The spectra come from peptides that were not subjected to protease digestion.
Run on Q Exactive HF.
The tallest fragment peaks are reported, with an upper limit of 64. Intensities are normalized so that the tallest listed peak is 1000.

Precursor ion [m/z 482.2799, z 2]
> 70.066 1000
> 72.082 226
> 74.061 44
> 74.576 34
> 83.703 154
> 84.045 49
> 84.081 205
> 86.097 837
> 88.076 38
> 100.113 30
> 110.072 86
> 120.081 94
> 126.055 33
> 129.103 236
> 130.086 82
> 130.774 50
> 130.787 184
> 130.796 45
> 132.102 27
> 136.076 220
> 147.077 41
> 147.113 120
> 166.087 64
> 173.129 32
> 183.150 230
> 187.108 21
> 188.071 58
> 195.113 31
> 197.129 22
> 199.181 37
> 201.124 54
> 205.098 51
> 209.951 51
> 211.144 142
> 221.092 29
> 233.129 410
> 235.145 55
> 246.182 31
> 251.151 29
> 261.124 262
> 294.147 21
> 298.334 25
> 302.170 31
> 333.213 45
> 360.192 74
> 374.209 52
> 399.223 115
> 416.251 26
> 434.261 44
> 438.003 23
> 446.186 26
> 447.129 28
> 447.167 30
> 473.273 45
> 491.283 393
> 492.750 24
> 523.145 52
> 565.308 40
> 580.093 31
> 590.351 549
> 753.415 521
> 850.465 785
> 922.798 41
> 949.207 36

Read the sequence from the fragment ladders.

The neutral mass calculated from the precursor m/z 482.2799 and charge 2+ is 962.545 Da.

From the C-terminus, the y series, with water plus one proton (19.018) as its origin:
y1 147.113: +128.095 = K
y2 246.182: +99.069 = V
y3 333.213: +87.031 = S
y4 434.261: +101.048 = T
y5 491.283: +57.022 = G
y6 590.351: +99.068 = V
y7 753.415: +163.064 = Y
y8 850.465: +97.050 = P
From the end of the y ladder to the whole peptide (MH+): 113.09 = L/I

Take a proton (1.007) as the start and read the b series from the N-terminus:
b2 211.144: +210.137 = a gap that may be L/I + P (this step gives no order)
b3 374.209: +163.065 = Y
b4 473.273: +99.064 = V

The assignment is LPYVGTSVK, and calculation gives its mass as 962.544 Da. Caveat: nothing in these steps tells L from I.

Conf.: almost certain, 99%
Ion assignments: 70.07 [imm. P]; 72.08 [imm. V]; 74.06 [imm. T]; 84.08 [imm. K-NH3]; 86.10 [imm. L/I]; 129.10 [y1-H2O]; 130.09 [y1-NH3]; 136.08 [imm. Y]; 147.11 [y1]; 183.15 [a2]; 187.11 [internal-SV]; 211.14 [b2]; 233.13 [internal-PY-CO]; 246.18 [y2]; 261.12 [internal-PY]; 333.21 [y3]; 360.19 [internal-PYV]; 374.21 [b3]; 416.25 [y4-H2O]; 434.26 [y4]; 473.27 [b4]; 491.28 [y5]; 590.35 [y6]; 753.42 [y7]; 850.47 [y8]